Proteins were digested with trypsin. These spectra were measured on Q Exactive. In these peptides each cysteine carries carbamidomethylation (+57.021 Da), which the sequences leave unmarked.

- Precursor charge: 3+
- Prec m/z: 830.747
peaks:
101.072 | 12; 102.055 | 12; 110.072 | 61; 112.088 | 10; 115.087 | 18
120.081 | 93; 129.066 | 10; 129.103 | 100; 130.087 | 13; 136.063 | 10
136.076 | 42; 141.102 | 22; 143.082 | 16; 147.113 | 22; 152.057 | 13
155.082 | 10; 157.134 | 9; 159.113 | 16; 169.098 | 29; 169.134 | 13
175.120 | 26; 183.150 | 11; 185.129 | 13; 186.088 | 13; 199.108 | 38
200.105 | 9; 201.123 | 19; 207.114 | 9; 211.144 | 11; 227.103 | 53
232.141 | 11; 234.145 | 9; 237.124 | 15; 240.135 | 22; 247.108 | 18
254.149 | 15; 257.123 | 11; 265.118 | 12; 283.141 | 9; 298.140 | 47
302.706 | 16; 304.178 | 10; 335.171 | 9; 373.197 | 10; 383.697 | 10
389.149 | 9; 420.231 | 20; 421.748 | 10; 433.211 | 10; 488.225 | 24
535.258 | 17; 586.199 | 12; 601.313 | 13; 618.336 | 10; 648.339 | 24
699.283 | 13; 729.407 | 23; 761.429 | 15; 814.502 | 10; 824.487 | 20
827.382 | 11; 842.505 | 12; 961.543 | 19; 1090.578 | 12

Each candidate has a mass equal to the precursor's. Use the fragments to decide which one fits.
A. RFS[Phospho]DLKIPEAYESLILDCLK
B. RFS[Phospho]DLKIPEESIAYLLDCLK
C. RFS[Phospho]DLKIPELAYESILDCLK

A, namely RFS[Phospho]DLKIPEAYESLILDCLK. Counting the matched b and y ions gives 11 for A, 9 for B and 9 for C.

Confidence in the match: 0.99
Ions assigned: y1-18 129.10, imm. F 120.08, int. PEA 298.14, imm. Y 136.08, y5 648.34, b4-98 488.23, b6-98 729.41, y1 147.11, y3 420.23, y8 961.54, y4 535.26, y6 761.43, b5 699.28, b5-98 601.31, y1-17 130.09, y9 1090.58, b4 586.20, imm. E 102.06, b7-98 842.51, b6 827.38, b2 304.18, imm. R-17 112.09, b3-98 373.20, b7-98^2+ 421.75, int. LDC 389.15